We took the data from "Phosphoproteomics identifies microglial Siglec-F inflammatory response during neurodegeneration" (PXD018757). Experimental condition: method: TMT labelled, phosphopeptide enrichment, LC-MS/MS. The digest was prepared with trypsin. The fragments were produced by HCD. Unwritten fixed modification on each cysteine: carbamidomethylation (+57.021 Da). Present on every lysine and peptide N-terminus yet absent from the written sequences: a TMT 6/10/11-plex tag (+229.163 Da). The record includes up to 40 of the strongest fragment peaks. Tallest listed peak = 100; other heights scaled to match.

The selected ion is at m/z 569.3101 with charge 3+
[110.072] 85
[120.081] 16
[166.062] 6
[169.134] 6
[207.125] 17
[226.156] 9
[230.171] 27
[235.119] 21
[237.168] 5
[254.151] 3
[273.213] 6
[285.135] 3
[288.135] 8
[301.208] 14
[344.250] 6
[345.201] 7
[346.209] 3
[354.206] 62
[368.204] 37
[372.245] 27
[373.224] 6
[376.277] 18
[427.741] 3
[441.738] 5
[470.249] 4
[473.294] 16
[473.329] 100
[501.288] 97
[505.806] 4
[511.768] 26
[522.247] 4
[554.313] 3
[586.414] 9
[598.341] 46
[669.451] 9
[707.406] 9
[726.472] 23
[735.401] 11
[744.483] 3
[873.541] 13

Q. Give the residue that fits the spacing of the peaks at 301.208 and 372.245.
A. The spacing of 71.037 matches alanine (A), whose residue mass is 71.037.

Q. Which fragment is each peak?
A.
376.28  y1 +K
473.33  y2 +P
237.17  y2++
586.41  y3 +L
301.21  b1 +A
372.25  b2 +A
501.29  b3 +E
598.34  b4 +P
735.40  b5 +H
368.20  b5++
441.74  b6++ +F
470.25  b7++ +G
669.45  y4-H3PO4
726.47  y5-H3PO4
873.54  y6-H3PO4
505.81  y7-H3PO4++
511.77  b8-H3PO4++
273.21  a1
344.25  a2
473.29  a3
707.41  a5
207.13  internal-PH-CO
235.12  internal-PH
285.14  internal-HF
110.07  imm. H
120.08  imm. F
230.17  tag ion

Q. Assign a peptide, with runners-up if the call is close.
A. {"AAEPHFGT(+79.97)LPK": "99%"}

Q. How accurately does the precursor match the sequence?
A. m/z calculated: 569.3075. Resulting error: +4.6 ppm.

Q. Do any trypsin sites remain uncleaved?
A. Count: 0.